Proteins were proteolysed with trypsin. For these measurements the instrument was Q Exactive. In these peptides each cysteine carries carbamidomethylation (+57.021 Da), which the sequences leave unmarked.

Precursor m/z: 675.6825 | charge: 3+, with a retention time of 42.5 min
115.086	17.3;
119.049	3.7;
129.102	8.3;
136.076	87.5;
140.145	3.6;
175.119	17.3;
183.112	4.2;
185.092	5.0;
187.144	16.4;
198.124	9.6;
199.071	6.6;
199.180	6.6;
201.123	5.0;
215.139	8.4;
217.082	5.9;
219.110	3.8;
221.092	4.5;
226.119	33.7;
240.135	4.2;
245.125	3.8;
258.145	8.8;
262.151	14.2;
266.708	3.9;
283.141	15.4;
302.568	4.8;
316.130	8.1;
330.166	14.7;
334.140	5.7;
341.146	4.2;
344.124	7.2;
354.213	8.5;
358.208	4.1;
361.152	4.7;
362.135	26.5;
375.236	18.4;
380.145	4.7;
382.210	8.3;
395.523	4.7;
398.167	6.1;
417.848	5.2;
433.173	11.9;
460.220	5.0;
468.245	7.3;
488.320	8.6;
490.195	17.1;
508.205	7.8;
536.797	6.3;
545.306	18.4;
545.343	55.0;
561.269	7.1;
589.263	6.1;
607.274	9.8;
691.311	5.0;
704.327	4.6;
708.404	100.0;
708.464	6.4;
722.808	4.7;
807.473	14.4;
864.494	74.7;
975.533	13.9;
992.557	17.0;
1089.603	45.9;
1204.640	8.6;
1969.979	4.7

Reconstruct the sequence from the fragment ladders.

Precursor m/z 675.6825, charge 3+, neutral mass 2024.026 Da.

The y-ion series, read from the C-terminus, with a start of 19.018 (water plus a proton):
y1 175.119: +156.101 = R
y2 262.151: +87.032 = S
y3 375.236: +113.085 = L/I
y4 488.320: +113.084 = L/I
y5 545.343: +57.023 = G
y6 708.404: +163.061 = Y
y7 807.473: +99.069 = V
y8 864.494: +57.021 = G
y9 992.557: +128.063 = Q
y10 1089.603: +97.046 = P
y11 1204.640: +115.037 = D
From the last y ion to the intact peptide (MH+): 820.39 = an unresolved gap

From a start of one proton (1.007), the b ions read from the N-terminal end:
b2 217.082: +216.075 = a gap that may be D + T, or E + S (this step gives no order)
b3 380.145: +163.063 = Y
b ion 508.205: +128.060 = a gap that may be Q, or A + G (this step gives no order)
b ion 607.274: +99.069 = V

b 607.274 plus y 1204.640 differs from the neutral mass plus two protons by 214.13 = a gap that may be L/I + T (this step gives no order)

From these steps alone: <216.075>Y<128.060>V<214.13>DPQGVYGLLSR. L = Leu or Ile.

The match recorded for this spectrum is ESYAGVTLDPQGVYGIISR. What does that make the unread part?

ES accounts for the 216.075 gap (calc. 216.075).
AG accounts for the 128.060 gap (calc. 128.059).
TL accounts for the 214.13 gap (calc. 214.132).
Total: 2024.021 Da calculated, 2024.026 Da from the precursor.

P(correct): 0.99
What each peak is:
ion	m/z
y1	175.119
y2	262.151
y3	375.236
y4	488.320
y5	545.343
y6	708.404
y7	807.473
y8	864.494
y9	992.557
y10	1089.603
y10²⁺	545.306
y11	1204.640
b2	217.082
b3	380.145
b5	508.205
b6	607.274
y2-NH3	245.125
y3-NH3	358.208
y9-NH3	975.533
y10-NH3²⁺	536.797
b2-H2O	199.071
b3-H2O	362.135
b4-H2O	433.173
b5-H2O	490.195
b6-H2O	589.263
internal-VT-H2O	183.112
internal-TL-CO	187.144
internal-PQ-CO	198.124
internal-VT	201.123
internal-TL	215.139
internal-YG	221.092
internal-PQ	226.119
internal-GVT-H2O	240.135
internal-GVT	258.145
internal-PQG	283.141
internal-TLD	330.166
internal-DPQ	341.146
internal-PQGV	382.210
internal-DPQG	398.167
Imm-Y	136.076